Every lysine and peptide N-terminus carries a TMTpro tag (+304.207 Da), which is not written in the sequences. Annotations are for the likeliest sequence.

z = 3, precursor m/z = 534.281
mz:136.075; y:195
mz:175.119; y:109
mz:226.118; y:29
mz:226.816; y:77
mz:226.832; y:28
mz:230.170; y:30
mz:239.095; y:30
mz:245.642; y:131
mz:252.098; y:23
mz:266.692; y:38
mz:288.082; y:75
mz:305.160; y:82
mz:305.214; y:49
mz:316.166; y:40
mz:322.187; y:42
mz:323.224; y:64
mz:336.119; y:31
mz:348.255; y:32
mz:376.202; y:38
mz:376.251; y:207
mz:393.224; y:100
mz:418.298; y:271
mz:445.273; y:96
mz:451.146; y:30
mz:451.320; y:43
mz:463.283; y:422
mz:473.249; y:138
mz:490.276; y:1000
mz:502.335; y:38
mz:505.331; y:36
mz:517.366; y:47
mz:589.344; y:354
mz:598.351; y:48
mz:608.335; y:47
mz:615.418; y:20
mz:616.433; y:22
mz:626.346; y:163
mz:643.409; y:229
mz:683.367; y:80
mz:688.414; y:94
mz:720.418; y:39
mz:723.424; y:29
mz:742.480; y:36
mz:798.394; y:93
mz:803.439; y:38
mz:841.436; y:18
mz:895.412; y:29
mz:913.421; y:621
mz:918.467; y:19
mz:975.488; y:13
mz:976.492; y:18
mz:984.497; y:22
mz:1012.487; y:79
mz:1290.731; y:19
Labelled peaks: y1 +R (175.119), y2 +F (322.187), y3 +A (393.224), y4 +P (490.276), y4++ (245.642), y5 +V (589.344), y6 +V (688.414), y7 +D (803.439), y8 +D (918.467), y9 +G (975.488), b1 +A (376.251), b2 +S (463.283), b3 +Y (626.346), b4 +G (683.367), b5 +D (798.394), b6 +D (913.421), b7 +V (1012.487), y2-NH3 (305.160), y4-NH3 (473.249), b2-H2O (445.273), b3-H2O (608.335), b6-H2O (895.412), a1 (348.255), a3 (598.351), a7 (984.497), GDD internal (288.082), PAF internal (316.166), YGD internal (336.119), YGDD internal (451.146), Imm-Y (136.075), whole tag (305.214)
Rank 1: ASYGDDVVPAFR
Certainty: near certain
Mods: only the fixed ones
Molecular formula: C66[13C]7H110N16[15N]2O22
Bonds covered: 11 of 11
Protein's organism: Bdellovibrio bacteriovorus
Stretches of unproven order: none

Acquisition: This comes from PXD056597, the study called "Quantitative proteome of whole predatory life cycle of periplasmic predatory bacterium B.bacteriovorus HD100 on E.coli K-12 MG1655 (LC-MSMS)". Source organism: Bdellovibrio bacteriovorus HD100. Conditions of this sample: strain: HD100 and K-12 MG1655; material: cell pellet; genotype: wild type; medium: Ca/HEPES buffer. Peptides were produced with trypsin as the protease. Spectra were acquired on Orbitrap Fusion Lumos.